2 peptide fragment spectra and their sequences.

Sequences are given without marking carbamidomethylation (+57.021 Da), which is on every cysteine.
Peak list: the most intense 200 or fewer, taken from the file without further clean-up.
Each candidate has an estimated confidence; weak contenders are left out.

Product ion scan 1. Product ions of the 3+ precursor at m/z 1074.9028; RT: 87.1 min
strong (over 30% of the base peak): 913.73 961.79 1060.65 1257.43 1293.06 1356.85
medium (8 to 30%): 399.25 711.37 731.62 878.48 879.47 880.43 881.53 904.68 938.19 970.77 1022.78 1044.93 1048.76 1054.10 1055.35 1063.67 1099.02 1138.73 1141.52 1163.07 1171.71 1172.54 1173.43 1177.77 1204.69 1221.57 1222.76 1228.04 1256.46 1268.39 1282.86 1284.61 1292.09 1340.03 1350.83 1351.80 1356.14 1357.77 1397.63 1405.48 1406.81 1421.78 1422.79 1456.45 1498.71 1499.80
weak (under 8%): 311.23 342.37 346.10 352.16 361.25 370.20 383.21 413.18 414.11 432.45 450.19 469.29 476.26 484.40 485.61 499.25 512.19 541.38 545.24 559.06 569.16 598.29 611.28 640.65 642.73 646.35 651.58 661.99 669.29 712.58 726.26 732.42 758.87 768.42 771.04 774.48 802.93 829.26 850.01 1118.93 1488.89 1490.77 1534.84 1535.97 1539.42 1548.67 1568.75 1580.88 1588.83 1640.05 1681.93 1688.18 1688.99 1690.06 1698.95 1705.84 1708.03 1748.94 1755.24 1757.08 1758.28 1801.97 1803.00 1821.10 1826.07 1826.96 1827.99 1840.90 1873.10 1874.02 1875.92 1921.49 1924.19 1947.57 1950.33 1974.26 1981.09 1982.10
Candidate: IIDAVKAGLEQGSDAGYLAESQKFGELALTK
Assignment confidence: 0.99
Peak labels:
y3: 361.25
y5: 545.24
y8: 878.48
y11: 1221.57
y11^2: 611.28
y12: 1350.83
y13: 1421.78
y14: 1534.84
y17: 1826.07
y17^2: 913.73
y18^2: 970.77
y22^2: 1171.71
y23^2: 1228.04
y24^2: 1256.46
y25^2: 1292.09
y26^2: 1356.14
y27^2: 1405.48
y29^2: 1498.71
b4: 413.18
b5: 512.19
b7: 711.37
b8: 768.42
b9: 881.53
b11: 1138.73
b12^2: 598.29
b14: 1397.63
b18: 1801.97
b21^2: 1044.93
b23^2: 1173.43
b26^2: 1340.03
y11-NH3: 1204.69
b28-H2O^2: 1422.79
y26^3 or y17-H2O^2: 904.68
y8 13C: 879.47
y11 13C: 1222.76
y14 13C: 1535.97
b18 13C: 1803.00
y17 13C: 1826.96

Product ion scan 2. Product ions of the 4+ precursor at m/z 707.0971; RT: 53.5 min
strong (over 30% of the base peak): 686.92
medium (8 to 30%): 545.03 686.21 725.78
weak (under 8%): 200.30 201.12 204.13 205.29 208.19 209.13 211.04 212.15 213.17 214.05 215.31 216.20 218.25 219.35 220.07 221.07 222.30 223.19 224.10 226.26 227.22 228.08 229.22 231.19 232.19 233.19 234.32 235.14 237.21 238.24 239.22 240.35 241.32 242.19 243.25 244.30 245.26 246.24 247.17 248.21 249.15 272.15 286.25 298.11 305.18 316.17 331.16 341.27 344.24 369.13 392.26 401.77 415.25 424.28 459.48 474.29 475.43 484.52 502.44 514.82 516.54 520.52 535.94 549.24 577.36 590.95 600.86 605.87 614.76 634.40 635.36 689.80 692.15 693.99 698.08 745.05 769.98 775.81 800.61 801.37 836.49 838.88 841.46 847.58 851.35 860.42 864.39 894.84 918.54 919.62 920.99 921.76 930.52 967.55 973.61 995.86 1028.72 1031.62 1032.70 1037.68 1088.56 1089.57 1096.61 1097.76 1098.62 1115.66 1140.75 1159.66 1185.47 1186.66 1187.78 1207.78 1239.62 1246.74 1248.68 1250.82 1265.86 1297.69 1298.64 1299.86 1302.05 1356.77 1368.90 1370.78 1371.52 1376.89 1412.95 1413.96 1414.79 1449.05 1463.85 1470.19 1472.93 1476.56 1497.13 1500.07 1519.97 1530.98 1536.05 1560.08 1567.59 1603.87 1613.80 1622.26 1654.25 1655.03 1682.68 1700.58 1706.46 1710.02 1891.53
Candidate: HTLIIEGATKADSAEYSAMTTGGQSSAK
Assignment confidence: 0.90
Peak labels:
y7: 634.40
y9: 836.49
y15^2: 745.05
y21^2: 1031.62
b16^2: 851.35
b18-H2O^2: 920.99
b21-H2O^3 or b21-NH3^3: 725.78
y7 13C: 635.36

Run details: The protease used was trypsin. Fragment m/z values are accurate only to about 0.5.